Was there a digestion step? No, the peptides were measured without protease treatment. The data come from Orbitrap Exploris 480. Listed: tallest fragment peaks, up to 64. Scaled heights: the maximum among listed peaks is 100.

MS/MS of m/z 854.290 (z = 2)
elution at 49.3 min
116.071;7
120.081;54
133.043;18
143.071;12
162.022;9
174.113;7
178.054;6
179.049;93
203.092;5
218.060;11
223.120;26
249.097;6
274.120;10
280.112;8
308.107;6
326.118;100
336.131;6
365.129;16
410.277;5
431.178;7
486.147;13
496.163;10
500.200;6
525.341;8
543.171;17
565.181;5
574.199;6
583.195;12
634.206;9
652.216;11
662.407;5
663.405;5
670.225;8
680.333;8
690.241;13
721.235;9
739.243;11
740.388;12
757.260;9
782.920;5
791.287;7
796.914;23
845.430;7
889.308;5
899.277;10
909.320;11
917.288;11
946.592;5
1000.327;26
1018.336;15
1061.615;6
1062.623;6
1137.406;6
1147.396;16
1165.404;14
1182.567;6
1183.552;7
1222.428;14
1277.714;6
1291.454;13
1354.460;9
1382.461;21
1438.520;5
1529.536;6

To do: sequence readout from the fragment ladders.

Precursor at m/z 854.290 and 2+, hence neutral mass 1706.565 Da.

Reading from the C-terminal end, the y series starts at water plus a proton (19.018):
y1 179.049: +160.031 = C(+57.02)
y2 326.118: +147.069 = F
y3 486.147: +160.029 = C(+57.02)
y4 543.171: +57.024 = G
y5 690.241: +147.070 = F
y6 791.287: +101.046 = T
End of the y ladder to MH+: 916.29 = a gap that this step does not resolve

Reading the b ions from the N-terminus, with a proton (1.007) as the start:
b2 249.097: +248.090 = maybe M(+15.99) + T; order not shown
b3 336.131: +87.034 = S
b4 496.163: +160.032 = C(+57.02)
b5 583.195: +87.032 = S
b6 670.225: +87.030 = S
b7 757.260: +87.035 = S
b8 917.288: +160.028 = C(+57.02)
b9 1018.336: +101.048 = T
b10 1165.404: +147.068 = F
b11 1222.428: +57.024 = G
b12 1382.461: +160.033 = C(+57.02)
b13 1529.536: +147.075 = F
Whole peptide (MH+, less water) minus the last b ion: 160.03 = C(+57.02)

These steps get as far as <248.090>SC(cam)SSSC(cam)TFGC(cam)FC(cam), leaving the gaps open.

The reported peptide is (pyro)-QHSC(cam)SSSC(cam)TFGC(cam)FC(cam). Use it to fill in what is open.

(pyro)-QH weighs 248.091, for the gap of 248.090.
The peptide's calculated mass is 1706.558 Da.

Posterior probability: 99%
Fragment assignments: 179.05 is y1, 326.12 is y2, 486.15 is y3, 543.17 is y4, 690.24 is y5, 791.29 is y6, 249.10 is b2, 336.13 is b3, 496.16 is b4, 583.20 is b5, 670.23 is b6, 757.26 is b7, 917.29 is b8, 1018.34 is b9, 1165.40 is b10, 1222.43 is b11, 1382.46 is b12, 1529.54 is b13, 308.11 is y2-H2O, 565.18 is b5-H2O, 652.22 is b6-H2O, 739.24 is b7-H2O, 899.28 is b8-H2O, 1000.33 is b9-H2O, 1147.40 is b10-H2O, 574.20 is b10-H2O++, 1137.41 is a10, 1354.46 is a12, 218.06 is internal GC(cam), 365.13 is internal FGC(cam), 120.08 is imm(F), 133.04 is imm(C(cam))